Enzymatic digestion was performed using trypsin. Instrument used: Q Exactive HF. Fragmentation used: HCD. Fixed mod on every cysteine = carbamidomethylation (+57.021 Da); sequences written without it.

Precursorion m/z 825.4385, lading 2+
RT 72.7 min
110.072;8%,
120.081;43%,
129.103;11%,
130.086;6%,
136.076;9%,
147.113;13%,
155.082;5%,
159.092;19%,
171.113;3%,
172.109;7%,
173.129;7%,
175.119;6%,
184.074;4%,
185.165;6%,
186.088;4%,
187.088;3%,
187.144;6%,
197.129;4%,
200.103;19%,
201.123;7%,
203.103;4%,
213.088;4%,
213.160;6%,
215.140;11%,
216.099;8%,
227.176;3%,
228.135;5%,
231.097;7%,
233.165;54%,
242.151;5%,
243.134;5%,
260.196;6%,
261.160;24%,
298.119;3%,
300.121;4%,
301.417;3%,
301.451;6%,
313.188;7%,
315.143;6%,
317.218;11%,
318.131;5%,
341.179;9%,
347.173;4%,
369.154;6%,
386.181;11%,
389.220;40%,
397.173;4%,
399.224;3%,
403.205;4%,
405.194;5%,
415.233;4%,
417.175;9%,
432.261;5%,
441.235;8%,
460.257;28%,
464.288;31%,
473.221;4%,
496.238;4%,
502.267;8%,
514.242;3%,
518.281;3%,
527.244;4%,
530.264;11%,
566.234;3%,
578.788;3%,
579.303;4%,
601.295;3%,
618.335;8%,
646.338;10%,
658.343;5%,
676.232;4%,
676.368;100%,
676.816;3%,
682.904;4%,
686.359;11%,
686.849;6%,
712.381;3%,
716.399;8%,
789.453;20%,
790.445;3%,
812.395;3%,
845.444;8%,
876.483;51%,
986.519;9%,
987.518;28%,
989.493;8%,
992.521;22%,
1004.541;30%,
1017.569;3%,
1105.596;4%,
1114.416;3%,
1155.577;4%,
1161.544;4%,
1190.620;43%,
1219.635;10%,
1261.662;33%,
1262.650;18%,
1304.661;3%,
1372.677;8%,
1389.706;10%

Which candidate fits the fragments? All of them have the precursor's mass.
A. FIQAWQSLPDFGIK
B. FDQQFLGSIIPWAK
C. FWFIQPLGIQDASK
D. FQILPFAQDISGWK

Option A, FIQAWQSLPDFGIK.

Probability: 0.99
Peak assignments: 676.368 y6; 233.165 a2; 876.483 y8; 1190.620 y10; 120.081 imm(F); 389.220 b3; 1261.662 y11; 464.288 y4; 1004.541 y9; 987.518 y9-NH3; 460.257 b4; 261.160 b2; 789.453 y7; 159.092 imm(W); 200.103 int QA; 147.113 y1; 386.181 int QAW; 530.264 int PDFGI; 129.103 y1-H2O; 686.359 y12-H2O++; 317.218 y3; 1389.706 y12; 646.338 b5; 417.175 int PDFG; 986.519 y9-H2O; 1372.677 b12-H2O; 216.099 int QS; 172.109 int QA-CO; 201.123 int SL; 313.188 int IQA; 173.129 int SL-CO; 315.143 int WQ; 686.849 y12-NH3++; 260.196 y2; 130.086 y1-NH3; 242.151 int IQ; 432.261 a4; 213.088 int PD; 514.242 int QAWQ; 171.113 int GI